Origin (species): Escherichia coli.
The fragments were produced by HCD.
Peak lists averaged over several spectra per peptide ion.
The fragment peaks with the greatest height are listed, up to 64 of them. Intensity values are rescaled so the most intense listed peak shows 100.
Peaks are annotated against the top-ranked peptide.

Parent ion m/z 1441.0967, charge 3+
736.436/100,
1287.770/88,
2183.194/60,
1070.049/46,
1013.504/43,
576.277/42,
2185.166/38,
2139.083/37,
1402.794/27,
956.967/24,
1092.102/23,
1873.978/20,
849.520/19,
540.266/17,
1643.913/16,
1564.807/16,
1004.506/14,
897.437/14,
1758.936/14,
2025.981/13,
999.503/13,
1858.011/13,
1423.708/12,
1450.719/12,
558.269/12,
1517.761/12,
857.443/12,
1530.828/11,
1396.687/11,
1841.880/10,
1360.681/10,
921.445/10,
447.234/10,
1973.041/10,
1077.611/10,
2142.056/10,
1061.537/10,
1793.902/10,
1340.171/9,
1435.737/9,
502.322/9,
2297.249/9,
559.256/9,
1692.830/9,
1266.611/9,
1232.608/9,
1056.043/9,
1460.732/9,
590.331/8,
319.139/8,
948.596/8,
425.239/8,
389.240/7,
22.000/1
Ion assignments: 389.240 [y3 +IEK]; 502.322 [y4 +L]; 736.436 [y6 +PH]; 849.520 [y7 +I]; 948.596 [y8 +V]; 1077.611 [y9 +E]; 1287.770 [y11 +PI]; 1402.794 [y12 +D]; 1530.828 [y13 +Q]; 1643.913 [y14 +L]; 1758.936 [y15 +D]; 1858.011 [y16 +V]; 1973.041 [y17 +D]; 2183.194 [y19 +PI]; 1092.102 [y19++]; 319.139 [b3 +NFG]; 447.234 [b4 +K]; 576.277 [b5 +E]; 857.443 [b8 +PAL]; 1004.506 [b9 +F]; 1360.681 [b13]; 1841.880 [b18]; 921.445 [b18++]; 956.967 [b19++ +A]; 2025.981 [b20 +I]; 1013.504 [b20++]; 2139.083 [b21 +I]; 1070.049 [b21++]; 1232.608 [b24++ +PID]; 1517.761 [b29++]; 558.269 [b5-H2O]; 559.256 [b5-NH3]; 1061.537 [b21-NH3++]; 425.239 [int. PIDV]; 540.266 [int. PIDVD]; 590.331 [int. PHLIE]
Candidates: {"NFGKEPALFAGLDHATGDAIIPIDVDLQDPIEVIPHLIEK": 0.99}
Mods: none
Formula: C198H310N48O60
Theoretical neutral mass: 4320.2682 Da
Matched intensity: 78%
Backbone bonds with an ion: 23 of 39